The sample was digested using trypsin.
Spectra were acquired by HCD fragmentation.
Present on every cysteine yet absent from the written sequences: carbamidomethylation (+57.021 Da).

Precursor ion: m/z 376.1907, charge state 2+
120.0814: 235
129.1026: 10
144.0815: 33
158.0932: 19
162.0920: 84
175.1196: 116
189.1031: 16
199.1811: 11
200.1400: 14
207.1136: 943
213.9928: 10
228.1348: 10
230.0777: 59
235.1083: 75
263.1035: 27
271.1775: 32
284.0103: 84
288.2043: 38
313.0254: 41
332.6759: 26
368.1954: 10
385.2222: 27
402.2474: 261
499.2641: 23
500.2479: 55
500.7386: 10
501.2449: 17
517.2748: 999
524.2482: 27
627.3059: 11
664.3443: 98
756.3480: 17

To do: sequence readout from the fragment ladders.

The 2+ precursor ion, m/z 376.1907, has neutral mass 750.367 Da.

y series, read from the C-terminus, starting from water plus a proton (19.018):
y1 175.1196: +156.1018 = R
y2 288.2043: +113.0847 = L/I
y3 402.2474: +114.0431 = N
y4 517.2748: +115.0274 = D
y5 664.3443: +147.0695 = F
Delta mass, final y ion to intact peptide (MH+): 87.03 = S

Match: SFDNIR, calculated mass 750.366 Da. Caveat: nothing in these steps tells L from I.

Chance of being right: 99%
Peak assignments: 120.0814 -> immonium F | 158.0932 -> y(1)-NH3 | 175.1196 -> y(1) | 200.1400 -> int NI-CO | 207.1136 -> a(2) | 228.1348 -> int NI | 230.0777 -> int DN | 235.1083 -> b(2) | 263.1035 -> int FD | 271.1775 -> y(2)-NH3 | 288.2043 -> y(2) | 332.6759 -> y(5) 2+ | 385.2222 -> y(3)-NH3 | 402.2474 -> y(3) | 499.2641 -> y(4)-H2O | 500.2479 -> y(4)-NH3 | 517.2748 -> y(4) | 664.3443 -> y(5)